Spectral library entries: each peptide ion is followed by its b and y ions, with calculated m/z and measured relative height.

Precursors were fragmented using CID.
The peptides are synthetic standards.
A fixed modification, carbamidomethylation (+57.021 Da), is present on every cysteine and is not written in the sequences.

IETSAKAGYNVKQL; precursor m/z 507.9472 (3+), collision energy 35
(194.631 1) "y3++"
(243.134 24) "b2+"
(244.166 3) "y4++"
(260.160 1) "y2+"
(301.187 1) "y5++"
(315.676 1) "b6++"
(344.182 2) "b3+"
(379.706 1) "b8++"
(382.719 1) "y6++"
(388.255 3) "y3+"
(411.229 1) "y7++"
(431.214 1) "b4+"
(446.748 1) "y8++"
(487.324 4) "y4+"
(502.251 55) "b5+"
(510.795 1) "y9++"
(518.259 1) "b10++"
(546.314 6) "y10++"
(567.793 1) "b11++"
(589.830 16) "y11++"
(601.367 2) "y5+"
(630.346 1) "b6+"
(631.841 11) "b12++"
(640.354 100) "y12++"
(695.870 16) "b13++"
(701.383 1) "b7+"
(704.875 19) "y13++"
(758.404 1) "b8+"
(764.430 1) "y6+"
(821.452 1) "y7+"
(892.489 1) "y8+"
(921.468 1) "b9+"
(1020.584 1) "y9+"
(1035.510 1) "b10+"
(1134.579 1) "b11+"
(1262.674 1) "b12+"

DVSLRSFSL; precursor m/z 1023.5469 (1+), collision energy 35
(302.135 1) "b3+"
(366.202 1) "y3+"
(415.219 1) "b4+"
(453.234 1) "y4+"
(571.320 8) "b5+"
(609.336 2) "y5+"
(658.352 2) "b6+"
(722.420 2) "y6+"
(805.420 2) "b7+"
(809.452 4) "y7+"
(892.452 6) "b8+"
(908.520 100) "y8+"

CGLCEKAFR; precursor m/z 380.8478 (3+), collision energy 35
(175.119 2) "y1+"
(197.116 1) "y3++"
(218.059 1) "b2+"
(261.163 2) "y4++"
(322.187 3) "y2+"
(325.685 2) "y5++"
(331.143 2) "b3+"
(374.659 100) "b6++"
(393.224 5) "y3+"
(405.700 8) "y6++"
(410.178 1) "b7++"
(462.242 12) "y7++"
(483.712 1) "b8++"
(490.753 21) "y8++"
(491.174 21) "b4+"
(521.319 2) "y4+"
(620.217 1) "b5+"
(650.362 1) "y5+"
(748.312 1) "b6+"
(810.393 1) "y6+"
(819.349 1) "b7+"
(923.477 1) "y7+"

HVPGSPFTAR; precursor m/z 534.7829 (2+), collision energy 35
(175.119 1) "y1+"
(237.135 43) "b2+"
(246.156 1) "y2+"
(288.150 1) "b6++"
(296.166 1) "y5++"
(334.187 1) "b3+"
(339.682 1) "y6++"
(347.204 1) "y3+"
(368.193 1) "y7++"
(391.209 1) "b4+"
(416.719 2) "y8++"
(466.253 4) "y9++"
(478.241 1) "b5+"
(494.272 1) "y4+"
(575.294 1) "b6+"
(591.325 1) "y5+"
(678.357 1) "y6+"
(722.362 1) "b7+"
(735.378 1) "y7+"
(823.410 1) "b8+"
(832.431 100) "y8+"
(894.447 1) "b9+"
(931.500 1) "y9+"

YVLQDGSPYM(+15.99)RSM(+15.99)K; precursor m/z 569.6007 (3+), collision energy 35
(191.094 1) "y3++"
(263.139 10) "b2+"
(294.148 1) "y2+"
(342.662 1) "y5++"
(376.223 2) "b3+"
(381.180 1) "y3+"
(424.194 1) "y6++"
(472.720 1) "y7++"
(504.282 1) "b4+"
(516.236 1) "y8++"
(537.281 1) "y4+"
(544.747 7) "y9++"
(602.260 9) "y10++"
(619.309 1) "b5+"
(663.811 1) "b11++"
(666.290 16) "y11++"
(676.330 1) "b6+"
(684.317 1) "y5+"
(707.327 1) "b12++"
(722.832 100) "y12++"
(763.362 1) "b7+"
(772.366 4) "y13++"
(780.845 1) "b13++"
(847.380 1) "y6+"
(944.433 1) "y7+"
(1023.478 1) "b9+"
(1088.486 1) "y9+"
(1170.514 1) "b10+"
(1203.513 1) "y10+"

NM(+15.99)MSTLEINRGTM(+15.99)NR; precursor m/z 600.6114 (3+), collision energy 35
(175.119 1) "y1+"
(262.086 13) "b2+"
(269.126 1) "y4++"
(289.162 1) "y2+"
(375.687 2) "y6++"
(393.126 6) "b3+"
(432.709 5) "y7++"
(436.197 2) "y3+"
(480.158 3) "b4+"
(489.251 8) "y8++"
(537.245 2) "y4+"
(553.772 12) "y9++"
(581.206 3) "b5+"
(594.266 9) "y5+"
(603.784 1) "b10++"
(610.314 13) "y10++"
(632.295 1) "b11++"
(660.838 19) "y11++"
(694.290 1) "b6+"
(704.354 73) "y12++"
(750.368 2) "y6+"
(756.336 1) "b13++"
(769.874 100) "y13++"
(813.358 1) "b14++"
(823.332 1) "b7+"
(843.392 3) "y14++"
(864.410 1) "y7+"
(936.417 1) "b8+"
(977.495 1) "y8+"
(1364.630 1) "b12+"

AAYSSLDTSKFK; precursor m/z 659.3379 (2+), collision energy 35
(294.181 9) "y2+"
(306.145 5) "b3+"
(363.195 1) "y6++"
(393.177 5) "b4+"
(419.737 1) "y7++"
(422.276 4) "y3+"
(463.253 5) "y8++"
(480.209 4) "b5+"
(506.769 17) "y9++"
(509.308 8) "y4+"
(586.285 1) "b11++"
(588.301 100) "y10++"
(593.293 4) "b6+"
(610.356 30) "y5+"
(623.819 19) "y11++"
(708.320 10) "b7+"
(725.383 36) "y6+"
(809.368 3) "b8+"
(838.467 26) "y7+"
(896.400 2) "b9+"
(925.499 38) "y8+"
(1012.531 45) "y9+"
(1024.495 4) "b10+"
(1171.563 10) "b11+"
(1175.594 11) "y10+"
(1246.631 1) "y11+"

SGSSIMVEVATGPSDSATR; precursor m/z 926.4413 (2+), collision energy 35
(276.167 1) "y2+"
(319.125 1) "b4+"
(347.204 1) "y3+"
(432.209 1) "b5+"
(434.236 4) "y4+"
(446.212 1) "y9++"
(531.265 1) "y11++"
(549.263 3) "y5+"
(563.249 2) "b6+"
(636.295 1) "y6+"
(645.320 1) "y13++"
(662.318 6) "b7+"
(710.840 1) "y14++"
(733.348 46) "y7+"
(767.383 1) "y15++"
(790.369 100) "y8+"
(791.360 15) "b8+"
(810.898 1) "y16++"
(854.415 4) "y17++"
(882.925 1) "y18++"
(890.429 21) "b9+"
(891.417 51) "y9+"
(961.466 17) "b10+"
(962.454 51) "y10+"
(1061.522 17) "y11+"
(1062.514 38) "b11+"
(1119.535 10) "b12+"
(1190.565 27) "y12+"
(1216.588 1) "b13+"
(1289.633 10) "y13+"
(1303.620 1) "b14+"
(1418.647 3) "b15+"
(1420.674 10) "y14+"
(1505.679 1) "b16+"
(1533.758 1) "y15+"
(1576.716 1) "b17+"
(1620.790 1) "y16+"
(1677.764 2) "b18+"

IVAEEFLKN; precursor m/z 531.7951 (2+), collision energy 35
(213.160 23) "b2+"
(261.156 14) "y2+"
(261.158 14) "y4++"
(284.197 5) "b3+"
(374.240 5) "y3+"
(390.200 1) "y6++"
(413.239 4) "b4+"
(425.719 3) "y7++"
(465.768 11) "b8++"
(475.253 1) "y8++"
(521.308 7) "y4+"
(542.282 3) "b5+"
(650.351 7) "y5+"
(689.350 9) "b6+"
(779.393 10) "y6+"
(802.435 52) "b7+"
(850.430 100) "y7+"
(930.529 79) "b8+"
(949.499 4) "y8+"

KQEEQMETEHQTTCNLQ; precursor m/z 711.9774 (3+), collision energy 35
(258.127 1) "b4++"
(260.160 12) "y2+"
(322.156 1) "b5++"
(374.203 6) "y3+"
(386.203 1) "b3+"
(387.676 1) "b6++"
(452.197 3) "b7++"
(501.227 1) "y8++"
(515.246 1) "b4+"
(534.234 16) "y4+"
(565.748 2) "y9++"
(567.243 2) "b9++"
(616.272 6) "y10++"
(635.282 17) "y5+"
(643.305 2) "b5+"
(680.794 4) "y11++"
(736.329 1) "y6+"
(746.314 1) "y12++"
(750.325 59) "b12++"
(774.345 2) "b6+"
(800.849 100) "b13++"
(810.343 1) "y13++"
(864.388 2) "y7+"
(874.864 1) "y14++"
(903.388 4) "b7+"
(939.386 55) "y15++"
(1001.447 2) "y8+"
(1003.415 3) "y16++"
(1004.435 3) "b8+"
(1130.490 1) "y9+"
(1133.478 2) "b9+"
(1360.580 1) "y11+"
(1398.595 1) "b11+"
(1600.691 1) "b13+"

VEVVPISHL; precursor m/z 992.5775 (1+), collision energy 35
(328.187 2) "b3+"
(356.193 10) "y3+"
(427.255 2) "b4+"
(469.277 1) "y4+"
(524.308 1) "b5+"
(566.330 100) "y5+"
(637.392 3) "b6+"
(665.398 11) "y6+"
(724.424 3) "b7+"
(764.466 10) "y7+"
(861.483 26) "b8+"
(893.509 1) "y8+"

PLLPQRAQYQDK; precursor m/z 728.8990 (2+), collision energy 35
(211.144 9) "b2+"
(262.140 8) "y2+"
(324.228 15) "b3+"
(353.224 1) "b6++"
(376.682 1) "y6++"
(390.198 4) "y3+"
(421.281 1) "b4+"
(534.303 2) "b9++"
(549.340 2) "b5+"
(553.262 18) "y4+"
(567.289 49) "y9++"
(598.333 5) "b10++"
(623.831 74) "y10++"
(655.846 32) "b11++"
(680.373 11) "y11++"
(681.320 5) "y5+"
(705.441 12) "b6+"
(752.357 5) "y6+"
(776.478 7) "b7+"
(904.536 32) "b8+"
(908.458 4) "y7+"
(1036.517 2) "y8+"
(1067.600 23) "b9+"
(1133.570 100) "y9+"
(1195.658 22) "b10+"
(1246.654 9) "y10+"
(1310.685 19) "b11+"
(1359.738 1) "y11+"

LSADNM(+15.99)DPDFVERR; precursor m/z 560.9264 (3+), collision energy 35
(166.114 1) "y2++"
(175.119 1) "y1+"
(201.123 5) "b2+"
(272.160 1) "b3+"
(280.169 1) "y4++"
(331.220 1) "y2+"
(353.703 6) "y5++"
(387.187 2) "b4+"
(411.217 1) "y6++"
(459.743 31) "y7++"
(460.263 10) "y3+"
(501.230 1) "b5+"
(517.257 7) "y8++"
(590.774 4) "y9++"
(647.796 19) "y10++"
(648.266 19) "b6+"
(705.309 28) "y11++"
(706.399 4) "y5+"
(740.828 100) "y12++"
(753.830 1) "b13++"
(763.293 8) "b7+"
(784.344 58) "y13++"
(821.426 1) "y6+"
(860.345 1) "b8+"
(918.479 3) "y7+"
(975.372 1) "b9+"
(1033.506 1) "y8+"
(1122.441 1) "b10+"
(1350.552 1) "b12+"

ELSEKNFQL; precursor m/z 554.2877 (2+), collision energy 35
(243.134 31) "b2+"
(260.160 17) "y2+"
(294.155 1) "b5++"
(325.187 1) "y5++"
(330.166 2) "b3+"
(351.177 1) "b6++"
(389.708 1) "y6++"
(407.229 16) "y3+"
(424.711 31) "b7++"
(433.224 35) "y7++"
(459.209 5) "b4+"
(488.740 100) "b8++"
(521.272 9) "y4+"
(587.304 4) "b5+"
(649.367 29) "y5+"
(701.346 4) "b6+"
(778.409 12) "y6+"
(848.415 24) "b7+"
(865.441 62) "y7+"
(976.473 14) "b8+"
(978.525 1) "y8+"